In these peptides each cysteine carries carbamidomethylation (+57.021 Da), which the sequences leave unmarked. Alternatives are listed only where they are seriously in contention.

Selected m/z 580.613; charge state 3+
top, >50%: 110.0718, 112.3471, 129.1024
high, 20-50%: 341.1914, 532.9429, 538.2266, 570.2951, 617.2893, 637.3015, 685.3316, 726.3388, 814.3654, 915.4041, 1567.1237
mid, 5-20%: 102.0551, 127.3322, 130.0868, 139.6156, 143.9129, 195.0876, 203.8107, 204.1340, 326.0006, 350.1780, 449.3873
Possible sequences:
1) TDHTTVAVTEDGTAHGK	90%
Modified residues: none
Molecular formula: C71H114N22O29
Theoretical neutral mass: 1738.8122 Da
Explained intensity: 67%
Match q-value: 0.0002
What each peak is: 102.0551 = immonium E | 110.0718 = immonium H | 129.1024 = y1-H2O | 130.0868 = y1-NH3 | 195.0876 = HG internal | 204.1340 = y2 | 341.1914 = y3 | 538.2266 = b5-H2O | 570.2951 = y6 | 637.3015 = b6-H2O | 685.3316 = y7 | 726.3388 = b7 | 814.3654 = y8 | 915.4041 = y9

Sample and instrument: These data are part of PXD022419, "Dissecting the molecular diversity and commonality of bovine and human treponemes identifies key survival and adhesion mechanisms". Sample conditions: organism: Treponema pedis; material: cell pellet. Peptides were generated by digestion with trypsin. What were the spectra measured on? Q Exactive.